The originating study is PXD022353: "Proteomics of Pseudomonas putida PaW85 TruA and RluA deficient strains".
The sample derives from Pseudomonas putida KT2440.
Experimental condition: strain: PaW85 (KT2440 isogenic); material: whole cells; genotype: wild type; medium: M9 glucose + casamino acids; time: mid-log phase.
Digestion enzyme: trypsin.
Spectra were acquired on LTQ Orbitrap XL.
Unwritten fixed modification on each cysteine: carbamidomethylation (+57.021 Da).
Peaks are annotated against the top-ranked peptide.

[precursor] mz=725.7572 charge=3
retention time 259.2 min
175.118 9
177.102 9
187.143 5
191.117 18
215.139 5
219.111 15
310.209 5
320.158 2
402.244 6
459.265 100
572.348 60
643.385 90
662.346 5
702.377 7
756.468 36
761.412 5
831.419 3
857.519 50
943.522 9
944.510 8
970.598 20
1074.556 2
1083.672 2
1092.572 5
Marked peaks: 175.118 [y1] | 187.143 [int(LT-CO)] | 191.117 [a2] | 215.139 [int(LT)] | 219.111 [b2] | 320.158 [b3] | 402.244 [y3] | 459.265 [y4] | 572.348 [y5] | 643.385 [y6] | 662.346 [b6] | 756.468 [y7] | 761.412 [b7] | 831.419 [b8-NH3] | 857.519 [y8] | 943.522 [b9-H2O] | 944.510 [b9-NH3] | 970.598 [y9] | 1074.556 [b10-H2O] | 1092.572 [b10]
Candidate: AFTTQLVSLMLLTLALGQVR
Confidence: secure
Chemical formula: C99H171N25O27S
Monoisotopic mass: 2174.2497 Da
Precursor error: +0.0 ppm
Protein: Glutamine--fructose-6-phosphate aminotransferase [isomerizing] (glmS, Q88BX8)
Observed mass: 2174.250 Da